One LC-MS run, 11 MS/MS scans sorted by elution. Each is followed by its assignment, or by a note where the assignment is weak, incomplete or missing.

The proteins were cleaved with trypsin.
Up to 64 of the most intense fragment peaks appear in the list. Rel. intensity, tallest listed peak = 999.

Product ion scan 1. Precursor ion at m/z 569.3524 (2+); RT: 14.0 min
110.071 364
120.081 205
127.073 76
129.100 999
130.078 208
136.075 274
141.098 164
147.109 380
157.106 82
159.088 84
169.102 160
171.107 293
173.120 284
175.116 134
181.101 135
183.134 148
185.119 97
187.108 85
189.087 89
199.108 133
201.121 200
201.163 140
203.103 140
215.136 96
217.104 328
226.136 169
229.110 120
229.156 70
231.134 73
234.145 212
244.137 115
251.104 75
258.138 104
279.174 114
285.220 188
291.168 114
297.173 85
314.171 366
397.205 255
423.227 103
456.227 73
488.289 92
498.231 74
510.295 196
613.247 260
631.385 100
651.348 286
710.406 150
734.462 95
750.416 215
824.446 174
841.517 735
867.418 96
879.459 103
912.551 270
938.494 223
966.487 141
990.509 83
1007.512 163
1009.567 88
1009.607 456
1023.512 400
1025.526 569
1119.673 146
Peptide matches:
  KPAPINLIGSK	near certain
Modified residues: none | Monoisotopic mass: 1136.6917 Da | Matched intensity: 16% | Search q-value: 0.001
Fragment ions: 234.145 is y2, 291.168 is y3, 631.385 is y6, 734.462 is b7, 841.517 is y8, 912.551 is y9, 1009.607 is y10

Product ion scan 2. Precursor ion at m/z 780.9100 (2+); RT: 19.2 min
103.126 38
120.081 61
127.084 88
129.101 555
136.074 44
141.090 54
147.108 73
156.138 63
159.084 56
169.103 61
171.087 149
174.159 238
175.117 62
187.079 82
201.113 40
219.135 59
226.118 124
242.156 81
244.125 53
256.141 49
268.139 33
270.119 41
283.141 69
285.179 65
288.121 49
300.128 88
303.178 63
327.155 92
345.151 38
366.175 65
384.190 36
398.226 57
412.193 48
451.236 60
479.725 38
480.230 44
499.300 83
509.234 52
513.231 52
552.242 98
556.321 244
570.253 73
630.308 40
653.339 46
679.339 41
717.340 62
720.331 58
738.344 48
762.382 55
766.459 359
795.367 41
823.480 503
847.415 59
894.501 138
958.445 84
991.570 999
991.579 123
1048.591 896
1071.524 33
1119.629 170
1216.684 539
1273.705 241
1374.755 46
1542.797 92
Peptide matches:
  GETGPAGPAGPIGPVGAR	near certain
Modified residues: none | Monoisotopic mass: 1559.8056 Da | Matched intensity: 59% | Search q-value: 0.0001
Fragment ions: 175.117 is y1, 226.118 is internal GPA, 283.141 is internal GPAG, 288.121 is b3, 303.178 is y3, 499.300 is y5, 513.231 is b6, 552.242 is b7-H2O, 556.321 is y6, 570.253 is b7, 720.331 is b9-H2O, 738.344 is b9, 766.459 is y8, 795.367 is b10, 823.480 is y9, 991.570 is y11, 1048.591 is y12, 1119.629 is y13, 1216.684 is y14, 1273.705 is y15, 1374.755 is y16

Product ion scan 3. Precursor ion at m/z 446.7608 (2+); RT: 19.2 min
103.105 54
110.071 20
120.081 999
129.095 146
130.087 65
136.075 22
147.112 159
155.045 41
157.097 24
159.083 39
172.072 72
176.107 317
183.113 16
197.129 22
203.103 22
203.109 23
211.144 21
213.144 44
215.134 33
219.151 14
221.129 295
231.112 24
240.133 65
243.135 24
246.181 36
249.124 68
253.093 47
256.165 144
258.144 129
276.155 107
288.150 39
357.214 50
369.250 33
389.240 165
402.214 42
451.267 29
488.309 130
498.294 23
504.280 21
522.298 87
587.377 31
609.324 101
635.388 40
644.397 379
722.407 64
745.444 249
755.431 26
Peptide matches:
  FTGVVLEK	near certain
Modified residues: none | Monoisotopic mass: 891.5066 Da | Matched intensity: 67% | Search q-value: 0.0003
Fragment ions: 120.081 is imm(F), 130.087 is y1-NH3, 147.112 is y1, 157.097 is internal GV, 221.129 is a2, 231.112 is b2-H2O, 243.135 is internal LE, 249.124 is b2, 256.165 is internal GVV, 258.144 is y2-H2O, 276.155 is y2, 357.214 is internal TGVV, 369.250 is internal GVVL, 389.240 is y3, 488.309 is y4, 504.280 is b5, 587.377 is y5, 644.397 is y6, 745.444 is y7

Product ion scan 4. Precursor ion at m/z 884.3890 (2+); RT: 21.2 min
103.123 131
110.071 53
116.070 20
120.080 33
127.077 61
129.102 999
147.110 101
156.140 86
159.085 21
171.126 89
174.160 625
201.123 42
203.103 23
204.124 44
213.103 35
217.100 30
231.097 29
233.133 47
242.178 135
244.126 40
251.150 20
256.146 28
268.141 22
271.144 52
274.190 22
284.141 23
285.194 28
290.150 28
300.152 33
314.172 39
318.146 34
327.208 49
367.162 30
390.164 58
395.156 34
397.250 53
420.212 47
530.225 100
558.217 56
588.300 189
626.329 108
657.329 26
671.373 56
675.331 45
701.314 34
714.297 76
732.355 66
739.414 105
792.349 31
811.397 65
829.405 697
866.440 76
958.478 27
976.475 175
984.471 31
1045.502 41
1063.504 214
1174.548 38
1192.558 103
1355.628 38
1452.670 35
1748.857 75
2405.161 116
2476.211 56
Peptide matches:
  EEGPYESFPGSPASEGK	near certain
Modified residues: none | Monoisotopic mass: 1766.7635 Da | Matched intensity: 53% | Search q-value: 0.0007
Fragment ions: 120.080 is imm(F), 129.102 is y1-H2O, 147.110 is y1, 231.097 is a2, 318.146 is internal GPY, 390.164 is internal PYE, 395.156 is b4-H2O, 420.212 is y4, 558.217 is b5-H2O, 588.300 is y6, 657.329 is y7-H2O, 675.331 is y7, 732.355 is y8, 811.397 is y9-H2O, 829.405 is y9, 958.478 is y10-H2O, 976.475 is y10, 1045.502 is y11-H2O, 1063.504 is y11, 1174.548 is y12-H2O, 1192.558 is y12, 1355.628 is y13, 1452.670 is y14

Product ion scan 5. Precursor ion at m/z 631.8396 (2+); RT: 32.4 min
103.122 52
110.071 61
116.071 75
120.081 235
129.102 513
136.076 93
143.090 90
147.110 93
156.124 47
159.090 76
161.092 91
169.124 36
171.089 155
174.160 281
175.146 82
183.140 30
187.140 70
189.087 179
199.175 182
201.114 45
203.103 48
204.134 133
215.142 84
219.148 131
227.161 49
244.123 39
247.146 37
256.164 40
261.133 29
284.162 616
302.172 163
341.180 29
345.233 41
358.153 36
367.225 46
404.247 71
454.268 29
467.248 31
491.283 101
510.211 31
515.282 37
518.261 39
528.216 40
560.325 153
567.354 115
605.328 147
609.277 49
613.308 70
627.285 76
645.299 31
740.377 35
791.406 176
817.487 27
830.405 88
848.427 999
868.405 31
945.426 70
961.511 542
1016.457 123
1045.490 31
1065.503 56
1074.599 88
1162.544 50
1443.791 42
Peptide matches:
  STIIGWNSTVGK	near certain
Modified residues: none | Monoisotopic mass: 1261.6667 Da | Matched intensity: 54% | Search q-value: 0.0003
Fragment ions: 129.102 is y1-H2O, 159.090 is imm(W), 161.092 is a2, 189.087 is b2, 204.134 is y2, 284.162 is b3-H2O, 302.172 is b3, 358.153 is internal GWN, 404.247 is y4, 454.268 is b5-H2O, 491.283 is y5, 605.328 is y6, 791.406 is y7, 848.427 is y8, 961.511 is y9, 1074.599 is y10

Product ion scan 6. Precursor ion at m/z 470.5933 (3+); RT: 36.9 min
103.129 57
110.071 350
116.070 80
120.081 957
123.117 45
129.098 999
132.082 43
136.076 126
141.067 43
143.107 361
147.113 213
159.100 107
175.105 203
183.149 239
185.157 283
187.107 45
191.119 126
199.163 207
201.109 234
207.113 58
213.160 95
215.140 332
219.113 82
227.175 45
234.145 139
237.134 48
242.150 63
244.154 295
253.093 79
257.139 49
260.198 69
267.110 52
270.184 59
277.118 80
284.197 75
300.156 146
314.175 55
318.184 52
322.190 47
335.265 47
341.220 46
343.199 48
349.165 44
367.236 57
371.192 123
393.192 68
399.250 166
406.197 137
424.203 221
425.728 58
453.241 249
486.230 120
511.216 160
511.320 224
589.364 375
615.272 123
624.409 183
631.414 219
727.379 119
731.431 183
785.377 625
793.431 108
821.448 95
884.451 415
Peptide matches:
  EIGLIVGIEHDSK	near certain
Modified residues: none | Monoisotopic mass: 1408.7562 Da | Matched intensity: 24% | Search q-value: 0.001
Fragment ions: 110.071 is imm(H), 147.113 is y1, 215.140 is a2, 234.145 is y2, 284.197 is internal IGL, 300.156 is b3, 393.192 is y7^2, 486.230 is y4, 615.272 is y5, 785.377 is y7, 884.451 is y8

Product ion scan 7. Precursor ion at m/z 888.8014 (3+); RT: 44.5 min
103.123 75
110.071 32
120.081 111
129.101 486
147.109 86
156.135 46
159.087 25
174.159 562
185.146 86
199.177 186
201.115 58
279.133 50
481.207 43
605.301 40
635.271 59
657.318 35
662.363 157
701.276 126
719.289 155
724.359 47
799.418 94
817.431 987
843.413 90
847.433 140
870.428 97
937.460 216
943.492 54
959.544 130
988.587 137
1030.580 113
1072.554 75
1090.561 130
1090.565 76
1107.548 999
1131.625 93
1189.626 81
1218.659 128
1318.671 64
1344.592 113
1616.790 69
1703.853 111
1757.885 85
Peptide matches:
  KPIHADPPSFVEQSTAAEVLETGIK	very likely
Modified residues: none | Monoisotopic mass: 2663.3806 Da | Matched intensity: 26% | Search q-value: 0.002
Fragment ions: 110.071 is imm(H), 120.081 is imm(F), 129.101 is y1-H2O, 662.363 is b6, 943.492 is b9, 959.544 is y9, 1030.580 is y10, 1072.554 is b10-H2O, 1090.565 is b10, 1131.625 is y11, 1189.626 is b11, 1218.659 is y12, 1318.671 is b12, 1616.790 is b15-H2O

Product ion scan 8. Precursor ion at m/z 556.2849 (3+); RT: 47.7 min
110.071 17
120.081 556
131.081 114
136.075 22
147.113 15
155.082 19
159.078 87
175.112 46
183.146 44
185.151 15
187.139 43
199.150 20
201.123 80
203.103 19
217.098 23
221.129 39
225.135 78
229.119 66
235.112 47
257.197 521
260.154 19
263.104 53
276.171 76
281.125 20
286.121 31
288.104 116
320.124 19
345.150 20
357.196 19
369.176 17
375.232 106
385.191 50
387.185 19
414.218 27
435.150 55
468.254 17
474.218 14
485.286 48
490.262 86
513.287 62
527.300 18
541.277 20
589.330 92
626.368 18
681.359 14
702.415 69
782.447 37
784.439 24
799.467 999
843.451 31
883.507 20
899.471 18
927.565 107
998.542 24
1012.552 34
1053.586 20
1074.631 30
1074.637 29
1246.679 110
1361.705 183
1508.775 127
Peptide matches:
  GTFDGDFKPLVDSIR	near certain
Modified residues: none | Monoisotopic mass: 1665.8362 Da | Matched intensity: 63% | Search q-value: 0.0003
Fragment ions: 120.081 is imm(F), 131.081 is a2, 159.078 is b2, 201.123 is internal SI, 263.104 is internal FD, 276.171 is internal FK, 320.124 is internal FDG, 375.232 is y3, 435.150 is internal FDGD, 474.218 is b9-H2O^2, 490.262 is y4, 589.330 is y5, 681.359 is y12^2, 702.415 is y6, 782.447 is y7-NH3, 799.467 is y7, 927.565 is y8, 1074.631 is y9, 1246.679 is y11, 1361.705 is y12, 1508.775 is y13

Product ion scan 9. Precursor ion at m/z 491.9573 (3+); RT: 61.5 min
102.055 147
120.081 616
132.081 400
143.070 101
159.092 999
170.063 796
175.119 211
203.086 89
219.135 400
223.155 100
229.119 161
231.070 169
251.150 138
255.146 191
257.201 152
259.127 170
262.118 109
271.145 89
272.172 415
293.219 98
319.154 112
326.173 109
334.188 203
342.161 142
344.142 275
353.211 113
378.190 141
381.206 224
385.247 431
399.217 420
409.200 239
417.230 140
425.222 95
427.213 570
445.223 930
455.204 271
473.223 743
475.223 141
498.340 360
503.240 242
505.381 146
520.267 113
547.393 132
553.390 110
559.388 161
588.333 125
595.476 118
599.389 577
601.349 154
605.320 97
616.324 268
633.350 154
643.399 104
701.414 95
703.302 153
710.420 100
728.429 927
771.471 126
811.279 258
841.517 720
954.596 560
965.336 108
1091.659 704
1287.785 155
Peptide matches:
  WPVHLIETLLPR	toss-up
  WPVHLLETLLPR	toss-up
Mass alone cannot separate the I and L versions.
Fragment ions, assuming the first: 102.055 is imm(E), 159.092 is imm(W), 175.119 is y1, 255.146 is y2-NH3, 272.172 is y2, 334.188 is internal PVH, 498.340 is y4, 520.267 is b4, 599.389 is y5, 633.350 is b5, 710.420 is y6-H2O, 728.429 is y6, 841.517 is y7, 954.596 is y8, 1091.659 is y9, 1287.785 is y11

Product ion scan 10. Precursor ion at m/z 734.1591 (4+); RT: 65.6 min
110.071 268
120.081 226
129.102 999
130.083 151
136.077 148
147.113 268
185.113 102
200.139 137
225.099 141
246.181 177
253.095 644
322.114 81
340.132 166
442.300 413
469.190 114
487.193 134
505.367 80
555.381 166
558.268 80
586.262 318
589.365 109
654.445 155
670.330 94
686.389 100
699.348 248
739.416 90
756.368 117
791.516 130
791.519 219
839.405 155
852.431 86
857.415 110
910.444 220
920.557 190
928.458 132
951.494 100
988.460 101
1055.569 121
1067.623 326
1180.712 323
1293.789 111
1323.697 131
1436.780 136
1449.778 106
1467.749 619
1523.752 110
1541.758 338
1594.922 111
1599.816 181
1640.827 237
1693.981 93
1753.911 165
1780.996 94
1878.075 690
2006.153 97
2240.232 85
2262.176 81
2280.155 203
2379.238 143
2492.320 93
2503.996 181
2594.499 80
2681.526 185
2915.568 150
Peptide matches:
  DHSFVLGTAKPSVSDVLLFEHVLPVVK	near certain
Modified residues: none | Monoisotopic mass: 2932.6062 Da | Matched intensity: 71% | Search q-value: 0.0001
Fragment ions: 110.071 is imm(H), 120.081 is imm(F), 129.102 is y1-H2O, 147.113 is y1, 200.139 is internal AK, 225.099 is a2, 246.181 is y2, 253.095 is b2, 322.114 is b3-H2O, 442.300 is y4, 487.193 is b4, 555.381 is y5, 558.268 is a5, 586.262 is b5, 699.348 is b6, 756.368 is b7, 791.516 is y7, 839.405 is b8-H2O, 857.415 is b8, 910.444 is b9-H2O, 920.557 is y8, 928.458 is b9, 1067.623 is y9, 1180.712 is y10, 1293.789 is y11, 1523.752 is b15-H2O, 1541.758 is b15, 1594.922 is y14, 1640.827 is b16, 1693.981 is y15, 1753.911 is b17, 1878.075 is y17, 2006.153 is y18, 2262.176 is b21-H2O, 2280.155 is b21, 2379.238 is b22, 2492.320 is b23, 2594.499 is y24, 2681.526 is y25

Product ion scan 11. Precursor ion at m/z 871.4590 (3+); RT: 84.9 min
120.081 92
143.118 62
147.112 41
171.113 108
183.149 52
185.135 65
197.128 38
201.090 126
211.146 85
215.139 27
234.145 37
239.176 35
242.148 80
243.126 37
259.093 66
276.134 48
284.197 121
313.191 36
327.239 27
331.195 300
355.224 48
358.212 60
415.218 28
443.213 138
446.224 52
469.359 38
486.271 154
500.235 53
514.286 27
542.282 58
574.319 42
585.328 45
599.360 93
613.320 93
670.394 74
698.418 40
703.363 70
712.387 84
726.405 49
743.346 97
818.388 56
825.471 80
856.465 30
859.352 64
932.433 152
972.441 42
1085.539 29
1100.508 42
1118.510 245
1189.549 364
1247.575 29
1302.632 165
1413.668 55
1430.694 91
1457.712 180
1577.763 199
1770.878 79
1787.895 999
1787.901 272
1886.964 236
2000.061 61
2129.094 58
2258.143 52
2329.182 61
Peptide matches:
  IGIAEELVPLFQIAWNDEKDPSK	near certain
Modified residues: none | Monoisotopic mass: 2611.3534 Da | Matched intensity: 78% | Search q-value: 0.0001
Fragment ions: 120.081 is imm(F), 143.118 is a2, 147.112 is y1, 171.113 is b2, 183.149 is internal PL-CO, 197.128 is internal VP, 211.146 is internal PL, 234.145 is y2, 242.148 is internal QI, 259.093 is internal EE, 276.134 is internal FQ, 284.197 is b3, 313.191 is y3-H2O, 331.195 is y3, 358.212 is internal PLF, 443.213 is internal IAEE, 446.224 is y4, 486.271 is internal PLFQ, 574.319 is y5, 585.328 is a6, 599.360 is internal PLFQI, 613.320 is b6, 670.394 is internal PLFQIA, 703.363 is y6, 726.405 is b7, 818.388 is y7, 825.471 is b8, 932.433 is y8, 1100.508 is y9-H2O, 1118.510 is y9, 1189.549 is y10, 1302.632 is y11, 1413.668 is y12-NH3, 1430.694 is y12, 1577.763 is y13, 1770.878 is y15-NH3, 1787.895 is y15, 1886.964 is y16, 2000.061 is y17, 2129.094 is y18, 2258.143 is y19, 2329.182 is y20